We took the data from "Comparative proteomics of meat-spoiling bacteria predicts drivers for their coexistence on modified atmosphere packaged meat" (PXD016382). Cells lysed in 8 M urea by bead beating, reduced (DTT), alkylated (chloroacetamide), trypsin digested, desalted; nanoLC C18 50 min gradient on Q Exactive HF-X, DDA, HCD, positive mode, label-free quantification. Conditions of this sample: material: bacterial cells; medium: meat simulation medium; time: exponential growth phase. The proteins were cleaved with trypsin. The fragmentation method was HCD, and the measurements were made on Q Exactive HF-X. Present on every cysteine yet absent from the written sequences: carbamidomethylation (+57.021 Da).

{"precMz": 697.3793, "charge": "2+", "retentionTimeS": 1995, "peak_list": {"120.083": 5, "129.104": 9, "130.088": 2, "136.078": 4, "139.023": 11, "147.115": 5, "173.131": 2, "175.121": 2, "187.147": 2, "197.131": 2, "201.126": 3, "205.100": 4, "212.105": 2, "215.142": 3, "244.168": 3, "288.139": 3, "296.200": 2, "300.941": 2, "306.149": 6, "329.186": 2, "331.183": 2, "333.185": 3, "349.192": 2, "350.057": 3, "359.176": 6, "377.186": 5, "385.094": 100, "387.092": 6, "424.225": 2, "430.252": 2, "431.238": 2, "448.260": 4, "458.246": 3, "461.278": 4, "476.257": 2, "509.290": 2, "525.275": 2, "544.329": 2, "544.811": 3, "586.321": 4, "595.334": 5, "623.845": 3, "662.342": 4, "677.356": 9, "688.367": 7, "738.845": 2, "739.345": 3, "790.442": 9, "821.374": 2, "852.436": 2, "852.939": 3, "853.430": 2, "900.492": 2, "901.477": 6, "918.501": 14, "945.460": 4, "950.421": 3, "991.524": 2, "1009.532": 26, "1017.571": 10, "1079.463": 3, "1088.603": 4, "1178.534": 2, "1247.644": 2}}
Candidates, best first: {"FGTAVQISEKGEK": 0.99}
PTMs: none
Chemical formula: C61H100N16O21
Precursor mass error: +13.7 ppm
Backbone bonds with an ion: 10 of 12
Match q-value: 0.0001
Order taken from the database: S8-E9, G11-E12
Fragment annotation: 120.083 is immonium F | 129.104 is y1-H2O | 130.088 is y1-NH3 | 147.115 is y1 | 205.100 is b2 | 288.139 is b3-H2O | 306.149 is b3 | 329.186 is internal QIS | 333.185 is y3 | 349.192 is a4 | 359.176 is b4-H2O | 377.186 is b4 | 448.260 is a5 | 458.246 is b5-H2O | 461.278 is y4 | 476.257 is b5 | 509.290 is y9^2 | 544.811 is y10^2 | 595.334 is y11^2 | 623.845 is y12^2 | 677.356 is y6 | 688.367 is precursor-H2O^2 | 790.442 is y7 | 900.492 is y8-H2O | 901.477 is y8-NH3 | 918.501 is y8 | 1017.571 is y9 | 1088.603 is y10 | 1247.644 is b12